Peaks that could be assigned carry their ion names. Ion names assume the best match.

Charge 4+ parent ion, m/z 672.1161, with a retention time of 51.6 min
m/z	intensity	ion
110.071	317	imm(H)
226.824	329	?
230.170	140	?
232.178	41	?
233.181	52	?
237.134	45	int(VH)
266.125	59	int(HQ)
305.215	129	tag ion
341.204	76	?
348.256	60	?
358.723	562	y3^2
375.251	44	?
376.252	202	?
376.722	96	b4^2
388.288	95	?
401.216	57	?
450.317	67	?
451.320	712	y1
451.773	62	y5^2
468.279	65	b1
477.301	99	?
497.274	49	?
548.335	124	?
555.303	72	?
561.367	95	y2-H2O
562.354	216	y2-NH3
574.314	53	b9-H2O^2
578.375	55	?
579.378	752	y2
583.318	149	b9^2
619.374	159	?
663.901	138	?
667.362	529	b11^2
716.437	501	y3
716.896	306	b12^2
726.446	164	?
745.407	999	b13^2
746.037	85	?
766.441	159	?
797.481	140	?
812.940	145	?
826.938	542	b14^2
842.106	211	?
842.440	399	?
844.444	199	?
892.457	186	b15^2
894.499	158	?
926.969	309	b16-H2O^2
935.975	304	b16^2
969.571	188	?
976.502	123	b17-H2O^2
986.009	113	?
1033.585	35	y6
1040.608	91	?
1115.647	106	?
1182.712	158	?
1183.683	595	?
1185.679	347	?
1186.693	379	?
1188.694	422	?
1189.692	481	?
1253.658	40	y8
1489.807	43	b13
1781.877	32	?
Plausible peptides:
1. (tmtpro)-YAGRPASASPAVGYMSVHQK(tmtpro), probability 99%
Modified residues: a TMTpro tag on the N-terminus and a TMTpro tag on K20
Molecular formula: C107[13C]14H191N29[15N]4O33S
Intensity explained: 53%
Cleavages seen: 12 of 19
Neutral mass: 2684.435 Da

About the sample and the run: Proteins were proteolysed with trypsin. Measurements were performed with Orbitrap Fusion Lumos as the instrument.